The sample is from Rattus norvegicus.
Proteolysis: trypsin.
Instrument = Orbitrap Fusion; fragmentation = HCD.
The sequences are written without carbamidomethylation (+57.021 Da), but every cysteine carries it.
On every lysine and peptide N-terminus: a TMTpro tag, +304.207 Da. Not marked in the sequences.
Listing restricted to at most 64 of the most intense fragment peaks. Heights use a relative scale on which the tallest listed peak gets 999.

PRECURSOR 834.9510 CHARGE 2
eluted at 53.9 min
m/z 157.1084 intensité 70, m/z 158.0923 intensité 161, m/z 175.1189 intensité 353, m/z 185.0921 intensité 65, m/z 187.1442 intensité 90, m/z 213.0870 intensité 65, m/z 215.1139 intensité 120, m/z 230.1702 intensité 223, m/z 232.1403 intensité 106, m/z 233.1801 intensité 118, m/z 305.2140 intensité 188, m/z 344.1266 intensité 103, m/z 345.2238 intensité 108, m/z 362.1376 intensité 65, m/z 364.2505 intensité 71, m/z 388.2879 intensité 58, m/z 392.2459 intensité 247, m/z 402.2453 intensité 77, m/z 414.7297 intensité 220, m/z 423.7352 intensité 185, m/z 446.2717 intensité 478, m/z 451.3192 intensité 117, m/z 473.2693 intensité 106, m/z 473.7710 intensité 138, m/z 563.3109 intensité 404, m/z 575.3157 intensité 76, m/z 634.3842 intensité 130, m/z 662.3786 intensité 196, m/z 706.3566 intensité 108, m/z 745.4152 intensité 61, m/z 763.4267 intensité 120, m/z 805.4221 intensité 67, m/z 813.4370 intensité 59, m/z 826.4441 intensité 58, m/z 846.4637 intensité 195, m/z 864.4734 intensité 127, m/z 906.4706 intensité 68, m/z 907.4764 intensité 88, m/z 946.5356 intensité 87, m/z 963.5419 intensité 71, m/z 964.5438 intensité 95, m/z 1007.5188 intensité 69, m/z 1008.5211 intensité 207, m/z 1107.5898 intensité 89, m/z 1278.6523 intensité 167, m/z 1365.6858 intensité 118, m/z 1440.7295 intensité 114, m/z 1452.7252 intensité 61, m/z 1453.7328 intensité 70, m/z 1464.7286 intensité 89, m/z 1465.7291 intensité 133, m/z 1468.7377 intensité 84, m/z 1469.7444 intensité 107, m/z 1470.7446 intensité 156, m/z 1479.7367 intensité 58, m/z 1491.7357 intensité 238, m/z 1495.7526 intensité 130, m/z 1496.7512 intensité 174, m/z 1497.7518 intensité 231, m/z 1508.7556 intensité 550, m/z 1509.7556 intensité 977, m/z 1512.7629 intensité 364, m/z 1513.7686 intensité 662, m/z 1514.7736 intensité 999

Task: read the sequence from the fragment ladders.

A neutral mass of 1667.887 Da follows from the precursor at m/z 834.9510 with charge 2+.

We read the y series from the C-terminus, starting from water plus a proton (19.018):
y1 175.1189: +156.1011 = R
y2 232.1403: +57.0214 = G
y3 345.2238: +113.0835 = L/I
y4 446.2717: +101.0479 = T
y5 575.3157: +129.0440 = E
y6 706.3566: +131.0409 = M
y7 805.4221: +99.0655 = V
y8 906.4706: +101.0485 = T
y9 1007.5188: +101.0482 = T
The gap from the last y ion to the whole peptide (MH+) is 661.38, which corresponds to unidentified residues

Starting from a proton (1.007), the b series reads from the N-terminus:
b1 392.2459: +391.2386 = S with the terminal +304.21
b3 563.3109: +171.0650 = possibly G + N
b4 662.3786: +99.0677 = V
b5 763.4267: +101.0481 = T
b6 864.4734: +101.0467 = T
b7 963.5419: +99.0685 = V

From these steps alone: S(171.0650 Da)VTTVMETLGR. Any L could be I.

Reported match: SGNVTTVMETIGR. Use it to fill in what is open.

171.0650: GN, 171.064 by calculation
The whole peptide comes to 1667.884 Da, against 1667.887 measured.

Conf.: 99%
Fragment matches:
m/z 175.1189: y1
m/z 232.1403: y2
m/z 345.2238: y3
m/z 446.2717: y4
m/z 575.3157: y5
m/z 706.3566: y6
m/z 805.4221: y7
m/z 906.4706: y8
m/z 1007.5188: y9
m/z 392.2459: b1
m/z 563.3109: b3
m/z 662.3786: b4
m/z 763.4267: b5
m/z 864.4734: b6
m/z 963.5419: b7
m/z 157.1084: y1-H2O
m/z 158.0923: y1-NH3
m/z 215.1139: y2-NH3
m/z 745.4152: b5-H2O
m/z 846.4637: b6-H2O
m/z 364.2505: a1
m/z 634.3842: a4
m/z 344.1266: internal-MET-H2O
m/z 362.1376: internal-MET
m/z 305.2140: tag ion